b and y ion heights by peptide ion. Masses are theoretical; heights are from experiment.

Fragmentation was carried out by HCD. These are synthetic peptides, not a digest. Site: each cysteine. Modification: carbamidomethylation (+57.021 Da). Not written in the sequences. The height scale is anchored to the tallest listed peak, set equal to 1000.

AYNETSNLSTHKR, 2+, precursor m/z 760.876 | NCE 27
175.119 [360] = y1
235.108 [230] = b2
349.151 [240] = b3
478.193 [180] = b4
541.320 [260] = y4
579.241 [160] = b5
628.353 [580] = y5
643.826 [1000] = y11(2+)
725.358 [300] = y12(2+)
741.437 [220] = y6
855.480 [330] = y7
942.512 [640] = y8
1043.559 [630] = y9
1172.602 [150] = y10
1286.645 [220] = y11

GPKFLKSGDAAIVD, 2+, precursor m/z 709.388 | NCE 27
134.045 [30] = y1
155.081 [30] = b2
233.113 [300] = y2
283.176 [70] = b3
346.197 [30] = y3
430.245 [60] = b4
501.274 [50] = b10(2+)
536.793 [520] = b11(2+)
543.329 [210] = b5
593.335 [1000] = b12(2+)
642.869 [480] = b13(2+)
671.424 [70] = b6
758.456 [20] = b7
875.447 [40] = y9
930.504 [20] = b9
988.531 [30] = y10
1001.541 [60] = b10
1072.579 [240] = b11
1135.599 [40] = y11
1185.663 [280] = b12

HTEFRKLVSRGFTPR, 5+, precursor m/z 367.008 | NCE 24
136.589 [10] = y2(2+)
175.119 [30] = y1
239.114 [20] = b2
272.172 [170] = y2
337.863 [20] = b8(3+)
367.209 [1000] = y6(2+)
368.156 [30] = b3
400.214 [50] = b6(2+)
410.725 [250] = y7(2+)
437.914 [10] = b11(3+)
456.756 [20] = b7(2+)
460.259 [120] = y8(2+)
486.937 [80] = b12(3+)
488.625 [20] = y12(3+)
516.801 [20] = y9(2+)
520.620 [20] = b13(3+)

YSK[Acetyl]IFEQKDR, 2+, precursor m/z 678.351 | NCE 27
175.119 [200] = y1
251.103 [20] = b2
290.146 [40] = y2
418.241 [80] = y3
421.208 [430] = b3
534.292 [160] = b4
546.299 [170] = y4
553.304 [550] = y8(2+)
596.820 [590] = y9(2+)
675.342 [280] = y5
822.410 [1000] = y6
935.495 [600] = y7
1105.600 [140] = y8
1181.584 [100] = b9
1192.632 [30] = y9

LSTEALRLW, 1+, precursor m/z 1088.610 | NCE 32
201.123 [40] = b2
205.097 [30] = y1
302.171 [20] = b3
318.181 [110] = y2
431.214 [120] = b4
502.251 [370] = b5
587.366 [120] = y4
615.335 [120] = b6
658.404 [680] = y5
771.436 [1000] = b7
787.446 [80] = y6
884.520 [360] = b8
888.494 [70] = y7
975.526 [60] = y8

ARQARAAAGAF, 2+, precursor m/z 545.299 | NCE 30
166.086 [1000] = y1
228.146 [390] = b2
237.123 [280] = y2
292.175 [220] = b5(2+)
294.145 [140] = y3
327.693 [140] = b6(2+)
363.212 [200] = b7(2+)
398.730 [150] = b8(2+)
427.241 [230] = b4
462.760 [770] = b10(2+)
509.781 [140] = y10(2+)
734.394 [210] = y8
862.453 [780] = y9

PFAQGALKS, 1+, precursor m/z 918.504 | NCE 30
234.145 [130] = y2
245.128 [340] = b2
316.166 [570] = b3
347.229 [50] = y3
418.266 [70] = y4
444.224 [860] = b4
475.287 [360] = y5
501.246 [260] = b5
572.283 [1000] = b6
603.346 [240] = y6
674.383 [240] = y7
685.367 [740] = b7
813.462 [360] = b8
821.452 [100] = y8

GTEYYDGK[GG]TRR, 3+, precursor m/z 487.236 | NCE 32
159.076 [120] = b2
175.119 [70] = y1
288.119 [20] = b3
337.706 [10] = y4(2+)
366.217 [680] = y5(2+)
423.731 [190] = y6(2+)
505.262 [580] = y7(2+)
586.794 [1000] = y8(2+)
651.315 [890] = y9(2+)
846.454 [30] = y6

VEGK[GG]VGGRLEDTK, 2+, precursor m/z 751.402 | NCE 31
147.113 [150] = y1
229.118 [130] = b2
248.160 [1000] = y2
363.187 [90] = y3
528.278 [180] = b4
605.314 [60] = y5
608.836 [60] = y10(2+)
627.346 [140] = b5
627.826 [100] = b11(2+)
637.347 [850] = y11(2+)
678.349 [100] = b12(2+)
701.868 [300] = y12(2+)
818.437 [60] = y7
875.458 [580] = y8
974.527 [530] = y9
1139.617 [130] = b10
1254.644 [710] = b11
1273.686 [150] = y11
1355.691 [80] = b12